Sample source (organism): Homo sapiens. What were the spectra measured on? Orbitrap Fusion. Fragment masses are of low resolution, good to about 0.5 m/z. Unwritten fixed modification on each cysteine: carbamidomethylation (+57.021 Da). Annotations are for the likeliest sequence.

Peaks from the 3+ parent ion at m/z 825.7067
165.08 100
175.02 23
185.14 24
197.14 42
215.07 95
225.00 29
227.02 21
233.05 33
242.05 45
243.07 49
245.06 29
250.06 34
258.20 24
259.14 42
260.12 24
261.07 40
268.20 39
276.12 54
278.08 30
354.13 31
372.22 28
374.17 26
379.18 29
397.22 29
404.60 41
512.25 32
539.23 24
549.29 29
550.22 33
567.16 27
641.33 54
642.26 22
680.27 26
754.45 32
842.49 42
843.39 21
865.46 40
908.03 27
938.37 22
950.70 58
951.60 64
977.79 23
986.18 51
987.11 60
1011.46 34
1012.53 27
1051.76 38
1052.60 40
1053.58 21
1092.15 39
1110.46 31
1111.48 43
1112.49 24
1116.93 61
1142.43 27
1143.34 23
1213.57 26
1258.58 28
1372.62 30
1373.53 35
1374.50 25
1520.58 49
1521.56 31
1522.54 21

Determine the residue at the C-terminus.
Lysine, symbol K.

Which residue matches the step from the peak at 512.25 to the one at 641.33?
Delta = 129.08; match: glutamate (E) (residue mass 129.04).

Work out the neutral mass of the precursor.
It comes to 2474.098 Da, via (m/z − 1.00728) × 3.

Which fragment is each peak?
258.20 = b2-H2O, 268.20 = y2, 276.12 = b2, 379.18 = y3-H2O, 397.22 = y3, 512.25 = y4, 641.33 = y5, 642.26 = y5 isotope, 754.45 = y6, 842.49 = b7, 843.39 = b7 isotope, 938.37 = b8-NH3, 1011.46 = y8, 1012.53 = y8 isotope, 1142.43 = y9, 1143.34 = y9 isotope, 1213.57 = y10, 1373.53 = y11, 1374.50 = y11 isotope, 1520.58 = y12, 1521.56 = y12 isotope

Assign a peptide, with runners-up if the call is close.
FQQDDAHIFCAMEQIEDEIK[+8.0142]
Est. probability: 99%
Lower-ranked matches: -

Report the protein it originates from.
Threonine--tRNA ligase 1, cytoplasmic (TARS1, P26639), residues 458 to 477.